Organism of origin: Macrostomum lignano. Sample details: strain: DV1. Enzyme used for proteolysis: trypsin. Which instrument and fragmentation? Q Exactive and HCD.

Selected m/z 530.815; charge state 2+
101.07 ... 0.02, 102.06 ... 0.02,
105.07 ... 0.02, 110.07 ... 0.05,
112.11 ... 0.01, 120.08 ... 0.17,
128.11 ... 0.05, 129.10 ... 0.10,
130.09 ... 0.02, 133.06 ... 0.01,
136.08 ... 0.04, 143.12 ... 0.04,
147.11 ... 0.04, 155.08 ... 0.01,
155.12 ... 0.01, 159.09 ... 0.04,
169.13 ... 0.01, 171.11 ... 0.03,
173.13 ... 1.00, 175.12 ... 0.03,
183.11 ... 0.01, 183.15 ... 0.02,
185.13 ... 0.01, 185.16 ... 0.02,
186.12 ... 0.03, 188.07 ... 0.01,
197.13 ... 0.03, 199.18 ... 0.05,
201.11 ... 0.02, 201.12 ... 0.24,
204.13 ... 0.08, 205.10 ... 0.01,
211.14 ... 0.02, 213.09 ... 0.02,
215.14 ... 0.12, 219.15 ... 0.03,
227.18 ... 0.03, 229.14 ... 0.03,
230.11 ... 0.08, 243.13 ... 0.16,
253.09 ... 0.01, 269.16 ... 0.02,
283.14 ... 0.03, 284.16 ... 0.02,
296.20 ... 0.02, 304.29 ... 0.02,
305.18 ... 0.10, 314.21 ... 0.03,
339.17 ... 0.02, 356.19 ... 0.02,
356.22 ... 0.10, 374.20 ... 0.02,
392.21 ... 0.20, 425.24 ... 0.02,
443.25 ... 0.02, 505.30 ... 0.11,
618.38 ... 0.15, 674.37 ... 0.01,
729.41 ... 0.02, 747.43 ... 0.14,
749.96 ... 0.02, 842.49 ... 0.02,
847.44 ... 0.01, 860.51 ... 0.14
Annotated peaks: y1 +K at 147.11 | y2 +G at 204.13 | y3 +T at 305.18 | y4 +S at 392.21 | y5 +L at 505.30 | y6 +L at 618.38 | y7 +E at 747.43 | y8 +L at 860.51 | b2 +SI at 201.12 | b3 +L at 314.21 | b4 +E at 443.25 | y1-H2O at 129.10 | y1-NH3 at 130.09 | y2-H2O at 186.12 | y4-H2O at 374.20 | y7-H2O at 729.41 | y8-H2O at 842.49 | b2-H2O at 183.11 | b3-H2O at 296.20 | b4-H2O at 425.24 | a2 at 173.13 | internal IL-CO at 199.18 | internal LE-CO at 215.14 | internal IL at 227.18 | internal LE at 243.13 | internal ILE at 356.22 | immonium E at 102.06
Interpretation: SILELLSTGK
Est. probability: 99%
PTMs: none; Molecular formula: C47H85N11O16; Bond coverage: 8 of 9; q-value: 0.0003; Neutral mass: 1059.615 Da; Order not shown by the fragments: S1-I2